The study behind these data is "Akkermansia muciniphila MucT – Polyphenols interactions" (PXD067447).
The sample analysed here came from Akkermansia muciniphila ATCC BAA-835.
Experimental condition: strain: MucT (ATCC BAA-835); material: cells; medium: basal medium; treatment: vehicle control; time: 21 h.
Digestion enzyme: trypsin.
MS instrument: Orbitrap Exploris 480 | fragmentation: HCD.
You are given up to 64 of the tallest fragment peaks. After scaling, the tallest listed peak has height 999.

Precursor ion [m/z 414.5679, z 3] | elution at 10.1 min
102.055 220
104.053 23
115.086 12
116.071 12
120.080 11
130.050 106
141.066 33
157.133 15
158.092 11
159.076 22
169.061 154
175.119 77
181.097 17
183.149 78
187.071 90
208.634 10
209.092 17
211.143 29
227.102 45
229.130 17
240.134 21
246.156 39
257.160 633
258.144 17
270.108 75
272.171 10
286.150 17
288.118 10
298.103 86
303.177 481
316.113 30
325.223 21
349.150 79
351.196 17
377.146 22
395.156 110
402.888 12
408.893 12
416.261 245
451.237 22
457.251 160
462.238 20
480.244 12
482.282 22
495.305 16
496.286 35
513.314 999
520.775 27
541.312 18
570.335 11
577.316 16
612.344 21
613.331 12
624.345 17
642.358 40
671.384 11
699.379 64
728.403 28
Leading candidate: ALRAEAMARPR
Estimated confidence: 90%
Formula: C51H92N20O14S | Monoisotopic mass: 1240.6823 Da | Precursor mass error: -0.3 ppm | Share of listed intensity explained: 11% | Cleavages seen: 5 of 10 | Organism: Akkermansia muciniphila | Order not fixed by the main ion series: A1-R3, A4-E5, M7-R9
Peak labels:
mz,ion
175.119,y1
272.171,y2
351.196,y6++
451.237,y8++
541.312,b5
612.344,b6
158.092,y1-NH3
482.282,y4-NH3
520.775,y9-NH3++
577.316,y10-NH3++
157.133,a2
408.893,precursor-NH3+++
102.055,immonium E
104.053,immonium M
Probable second peptide in the scan: EGEPLGAR, 2+, precursor 414.71. Ions: b2 187.071, y2 246.156, y3 303.177, b3 316.113, y4 416.261, y5 513.314, y6 642.358, y7 699.379